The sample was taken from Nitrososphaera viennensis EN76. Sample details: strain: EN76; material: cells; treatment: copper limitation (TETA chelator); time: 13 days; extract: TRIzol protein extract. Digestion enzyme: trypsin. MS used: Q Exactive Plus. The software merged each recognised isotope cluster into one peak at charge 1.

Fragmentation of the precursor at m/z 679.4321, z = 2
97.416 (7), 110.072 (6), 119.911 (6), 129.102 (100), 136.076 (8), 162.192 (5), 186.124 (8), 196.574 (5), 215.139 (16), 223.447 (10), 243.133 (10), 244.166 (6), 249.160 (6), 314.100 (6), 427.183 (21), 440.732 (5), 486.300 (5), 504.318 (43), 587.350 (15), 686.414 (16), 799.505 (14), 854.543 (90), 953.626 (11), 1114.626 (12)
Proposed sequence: YLKVPGAILQKK (0.60); alternatively another sequence or form (0.40)
Measured neutral mass: 1356.850 Da
What each peak is: y1-H2O 129.102 | immonium Y 136.076 | a2 249.160 | b4-H2O 486.300 | b4 504.318 | y8 854.543 | y9 953.626